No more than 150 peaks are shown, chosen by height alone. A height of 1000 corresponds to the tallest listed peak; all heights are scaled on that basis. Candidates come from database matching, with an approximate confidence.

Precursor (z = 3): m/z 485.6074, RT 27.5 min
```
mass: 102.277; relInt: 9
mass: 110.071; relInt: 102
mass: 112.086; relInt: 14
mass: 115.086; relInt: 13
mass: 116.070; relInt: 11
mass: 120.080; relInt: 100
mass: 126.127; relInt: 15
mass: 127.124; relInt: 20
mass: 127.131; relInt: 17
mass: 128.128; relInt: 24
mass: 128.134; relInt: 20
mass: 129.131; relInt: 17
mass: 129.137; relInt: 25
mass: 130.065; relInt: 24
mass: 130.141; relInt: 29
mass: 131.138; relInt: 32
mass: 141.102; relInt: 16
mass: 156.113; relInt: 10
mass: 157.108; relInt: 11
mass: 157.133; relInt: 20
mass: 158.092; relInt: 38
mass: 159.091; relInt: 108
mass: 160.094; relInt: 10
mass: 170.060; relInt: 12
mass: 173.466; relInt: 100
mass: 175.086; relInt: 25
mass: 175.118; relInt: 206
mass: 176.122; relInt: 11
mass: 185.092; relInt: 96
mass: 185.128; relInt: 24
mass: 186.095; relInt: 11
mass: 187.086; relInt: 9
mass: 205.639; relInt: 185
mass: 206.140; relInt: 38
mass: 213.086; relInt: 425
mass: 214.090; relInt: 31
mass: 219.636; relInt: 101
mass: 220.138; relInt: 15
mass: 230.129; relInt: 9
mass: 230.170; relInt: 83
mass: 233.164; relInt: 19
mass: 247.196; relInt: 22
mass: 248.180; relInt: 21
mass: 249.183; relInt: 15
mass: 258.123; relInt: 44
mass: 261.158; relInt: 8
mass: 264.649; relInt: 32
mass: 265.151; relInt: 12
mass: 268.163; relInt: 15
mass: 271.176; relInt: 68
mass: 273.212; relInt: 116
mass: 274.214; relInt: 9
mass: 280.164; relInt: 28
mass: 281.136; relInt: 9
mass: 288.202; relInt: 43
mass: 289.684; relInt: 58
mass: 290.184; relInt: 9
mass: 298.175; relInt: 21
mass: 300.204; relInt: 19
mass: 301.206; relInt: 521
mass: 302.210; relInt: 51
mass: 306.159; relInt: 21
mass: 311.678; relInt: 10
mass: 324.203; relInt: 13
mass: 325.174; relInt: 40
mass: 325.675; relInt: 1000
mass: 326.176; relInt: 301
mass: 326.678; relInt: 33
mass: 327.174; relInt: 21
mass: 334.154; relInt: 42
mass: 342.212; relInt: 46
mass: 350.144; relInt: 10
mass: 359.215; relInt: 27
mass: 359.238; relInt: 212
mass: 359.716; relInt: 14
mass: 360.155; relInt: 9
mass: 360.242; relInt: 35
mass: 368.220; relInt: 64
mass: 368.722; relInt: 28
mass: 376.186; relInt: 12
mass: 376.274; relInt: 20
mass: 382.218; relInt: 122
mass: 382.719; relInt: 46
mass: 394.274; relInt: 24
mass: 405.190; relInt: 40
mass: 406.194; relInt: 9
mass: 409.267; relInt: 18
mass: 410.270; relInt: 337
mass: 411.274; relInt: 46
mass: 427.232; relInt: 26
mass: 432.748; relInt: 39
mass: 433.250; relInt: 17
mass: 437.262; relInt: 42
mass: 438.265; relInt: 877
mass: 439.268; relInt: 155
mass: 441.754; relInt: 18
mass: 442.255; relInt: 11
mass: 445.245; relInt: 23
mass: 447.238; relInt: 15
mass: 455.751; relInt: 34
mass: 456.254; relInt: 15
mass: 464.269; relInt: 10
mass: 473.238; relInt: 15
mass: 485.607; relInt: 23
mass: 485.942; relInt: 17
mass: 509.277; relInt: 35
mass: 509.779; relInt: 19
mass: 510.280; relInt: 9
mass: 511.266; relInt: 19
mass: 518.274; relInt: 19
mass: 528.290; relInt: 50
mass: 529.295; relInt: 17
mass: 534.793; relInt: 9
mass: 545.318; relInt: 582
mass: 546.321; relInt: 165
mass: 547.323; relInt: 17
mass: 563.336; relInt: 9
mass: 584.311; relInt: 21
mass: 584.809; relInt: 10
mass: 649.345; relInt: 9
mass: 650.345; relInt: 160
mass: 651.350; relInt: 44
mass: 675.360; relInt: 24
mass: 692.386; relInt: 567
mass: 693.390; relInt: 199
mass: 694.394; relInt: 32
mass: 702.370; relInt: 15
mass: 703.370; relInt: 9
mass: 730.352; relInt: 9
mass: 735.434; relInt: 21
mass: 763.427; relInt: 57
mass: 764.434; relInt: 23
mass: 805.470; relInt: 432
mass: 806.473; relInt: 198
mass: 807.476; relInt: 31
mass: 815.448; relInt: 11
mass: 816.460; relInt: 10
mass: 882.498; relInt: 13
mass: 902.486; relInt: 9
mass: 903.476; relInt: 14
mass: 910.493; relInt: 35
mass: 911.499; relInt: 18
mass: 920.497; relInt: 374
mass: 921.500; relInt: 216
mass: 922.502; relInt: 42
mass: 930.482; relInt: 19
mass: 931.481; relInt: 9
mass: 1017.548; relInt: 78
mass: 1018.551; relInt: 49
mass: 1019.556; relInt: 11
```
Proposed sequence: [TMT6plex]-AHPDLFWALR [very strong]
Modified residues: a TMT 6/10/11-plex tag on the N-terminus | Formula: C67[13C]4H104N17[15N]O15 | Calculated monoisotopic mass: 1453.8033 Da | Mass error: -2.0 ppm | Organism: Chaetomium thermophilum | Neutral mass: 1453.800 Da | Residues whose order the peaks leave open: none
Fragment matches:
110.071  H immonium
112.086  R-17 immonium
120.080  F immonium
126.127  reporter ion
127.124  reporter ion
127.131  reporter ion
128.128  reporter ion
128.134  reporter ion
129.131  reporter ion
129.137  reporter ion
130.141  reporter ion
131.138  reporter ion
157.108  y1-18
157.133  int(AL-28)
158.092  y1-17
159.091  W immonium
160.094  W immonium iso1
175.118  y1
176.122  y1 iso1
185.092  int(PD-28)
185.128  int(AL)
186.095  int(PD-28) iso1
213.086  int(PD)
214.090  int(PD) iso1
219.636  b2^2
220.138  b2^2 iso1
230.129  int(WA-28)
230.170  cleaved tag
233.164  int(LF-28)
258.123  int(WA)
261.158  int(LF)
264.649  y4-17^2
265.151  y4-17^2 iso1
268.163  b3^2
271.176  y2-17
273.212  a1
274.214  a1 iso1
288.202  y2
301.206  b1
302.210  b1 iso1
306.159  int(FW-28)
325.675  b4^2
326.176  b4^2 iso1
326.678  b4^2 iso2
334.154  int(FW)
342.212  y3-17
350.144  int(HPD)
359.238  y3
360.242  y3 iso1
376.186  int(DLF)
382.218  b5^2
382.719  b5^2 iso1
405.190  int(FWA)
406.194  int(FWA) iso1
410.270  a2
411.274  a2 iso1
438.265  b2
439.268  b2 iso1
447.238  int(LFW)
455.751  b6^2
456.254  b6^2 iso1
473.238  int(PDLF)
485.607  precursor^3
485.942  precursor^3 iso1
509.277  y8^2
509.779  y8^2 iso1
510.280  y8^2 iso2
518.274  int(LFWA)
528.290  y4-17
529.295  y4-17 iso1
545.318  y4
546.321  y4 iso1
547.323  y4 iso2
584.311  b8^2
584.809  b8^2 iso1
650.345  b4
651.350  b4 iso1
675.360  y5-17
692.386  y5
693.390  y5 iso1
694.394  y5 iso2
730.352  int(PDLFWA)
735.434  a5
763.427  b5
764.434  b5 iso1
805.470  y6
806.473  y6 iso1
807.476  y6 iso2
882.498  a6
902.486  y7-18
903.476  y7-17
910.493  b6
911.499  b6 iso1
920.497  y7
921.500  y7 iso1
922.502  y7 iso2
1017.548  y8
1018.551  y8 iso1
1019.556  y8 iso2

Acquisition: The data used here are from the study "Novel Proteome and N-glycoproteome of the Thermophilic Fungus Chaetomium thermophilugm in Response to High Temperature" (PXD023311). Source species: Thermochaetoides thermophila. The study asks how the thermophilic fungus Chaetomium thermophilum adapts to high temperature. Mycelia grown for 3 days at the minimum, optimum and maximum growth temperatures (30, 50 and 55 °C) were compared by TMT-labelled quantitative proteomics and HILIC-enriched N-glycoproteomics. The sample: strain: CGMCC 3.17990; material: mycelium; medium: CCM medium; time: 3 days growth; temperature: 30, 50 and 55 °C mixed in one TMT set; fraction: 5. Digest: trypsin. Instrument and fragmentation method: Q Exactive Plus, HCD.